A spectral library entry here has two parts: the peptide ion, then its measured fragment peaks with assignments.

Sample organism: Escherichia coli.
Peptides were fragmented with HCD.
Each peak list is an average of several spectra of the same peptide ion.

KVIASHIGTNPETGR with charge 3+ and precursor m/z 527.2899
101.071,9%;
110.072,42% "imm H";
111.045,12%;
120.081,13%;
129.055,16%;
129.102,100%;
130.087,11%;
136.062,9%;
147.113,18%;
157.098,14%;
175.120,11% "y1";
183.150,18%;
203.103,21% "int. ET-CO";
217.082,18%;
225.098,10% "int. SH";
231.097,12% "int. ET";
280.145,13% "y5++";
296.136,12% "int. ASH";
304.697,11%;
318.696,17% "b6++";
333.188,15% "y3";
445.256,15%;
541.272,16% "y10++";
544.320,17%;
559.285,51% "y5";
584.790,9% "y11++";
620.309,13% "y12++";
636.387,13% "b6";
673.325,14% "y6";
676.851,30% "y13++";
707.387,15%;
726.387,13% "y14++";
759.388,13%;
774.372,15% "y7";
823.387,19%;
825.385,10%;
831.396,77% "y8";
836.422,14%;
944.481,27% "y9";
953.455,13%
Reliability: near certain, 99%

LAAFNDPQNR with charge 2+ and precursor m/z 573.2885
84.045,9% "imm Q-NH3";
84.082,20%;
86.097,100% "imm L/I";
101.072,13% "imm Q";
102.056,11%;
110.072,10%;
120.081,17% "imm F";
129.103,36%;
130.066,12%;
130.087,9%;
147.113,16%;
157.134,18% "a2";
159.092,18%;
175.119,44% "y1";
185.129,29% "b2";
185.165,29%;
191.118,8%;
200.105,8%;
200.139,9%;
213.160,11%;
214.098,10%;
228.135,19%;
235.120,12%;
237.123,11%;
256.166,10% "b3";
271.176,14%;
286.138,13%;
363.177,9%;
458.309,35%;
514.274,46% "y4";
646.291,8%;
674.338,9%;
731.349,8%;
732.354,11%;
743.349,16% "y6";
774.350,17%;
814.406,8%;
890.415,9% "y7";
933.418,8%;
961.451,10% "y8"
Reliability: near certain, 99%